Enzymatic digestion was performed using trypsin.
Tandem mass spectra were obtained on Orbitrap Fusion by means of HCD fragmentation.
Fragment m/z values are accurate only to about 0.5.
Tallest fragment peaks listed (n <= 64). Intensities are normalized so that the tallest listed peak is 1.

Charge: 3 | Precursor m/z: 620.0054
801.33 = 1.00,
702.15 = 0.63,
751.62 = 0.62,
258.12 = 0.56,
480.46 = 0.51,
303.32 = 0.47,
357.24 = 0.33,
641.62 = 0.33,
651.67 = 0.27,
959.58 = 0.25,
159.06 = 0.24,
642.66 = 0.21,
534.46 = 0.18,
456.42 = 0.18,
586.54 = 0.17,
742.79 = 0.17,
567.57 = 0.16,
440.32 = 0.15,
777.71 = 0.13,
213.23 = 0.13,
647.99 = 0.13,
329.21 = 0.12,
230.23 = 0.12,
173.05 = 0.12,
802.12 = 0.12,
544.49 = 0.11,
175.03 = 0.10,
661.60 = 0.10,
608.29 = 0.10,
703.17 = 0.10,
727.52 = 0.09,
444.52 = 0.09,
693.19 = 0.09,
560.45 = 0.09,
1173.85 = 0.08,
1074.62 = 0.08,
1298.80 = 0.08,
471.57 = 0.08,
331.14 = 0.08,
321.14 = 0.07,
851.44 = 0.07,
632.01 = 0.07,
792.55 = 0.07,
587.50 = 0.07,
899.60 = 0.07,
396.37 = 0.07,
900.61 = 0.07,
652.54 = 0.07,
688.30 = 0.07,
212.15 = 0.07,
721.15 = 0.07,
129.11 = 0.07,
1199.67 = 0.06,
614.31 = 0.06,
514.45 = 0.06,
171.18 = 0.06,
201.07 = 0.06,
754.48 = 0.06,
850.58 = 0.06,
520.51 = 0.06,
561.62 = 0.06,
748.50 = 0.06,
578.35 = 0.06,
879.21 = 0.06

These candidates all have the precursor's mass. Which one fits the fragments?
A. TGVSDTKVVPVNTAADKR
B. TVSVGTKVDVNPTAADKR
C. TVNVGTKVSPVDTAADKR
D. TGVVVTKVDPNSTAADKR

D, i.e. TGVVVTKVDPNSTAADKR. Tally of matched b and y ions: 14 for A, 10 for B, 10 for C and 24 for D.

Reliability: 99%
Interpreted peaks: b2 at 159.06 | y1 at 175.03 | a3 at 230.23 | b3 at 258.12 | y2 at 303.32 | a4 at 329.21 | y6 2+ at 331.14 | b4 at 357.24 | b5 at 456.42 | y9 2+ at 480.46 | y15 3+ at 534.46 | y5 at 560.45 | y16 3+ at 567.57 | y11-H2O 2+ at 578.35 | y17 3+ at 586.54 | prec-H2O 3+ at 614.31 | y12 2+ at 651.67 | y6 at 661.60 | y13-H2O 2+ at 693.19 | y13 2+ at 702.15 | b15 2+ at 721.15 | y14-H2O 2+ or y14-NH3 2+ at 742.79 | y7 at 748.50 | y14 2+ at 751.62 | y15 2+ at 801.33 | y16 2+ at 850.58 | y17 2+ at 879.21 | b9 at 899.60 | y9 at 959.58 | y10 at 1074.62 | y11 at 1173.85 | b13 at 1298.80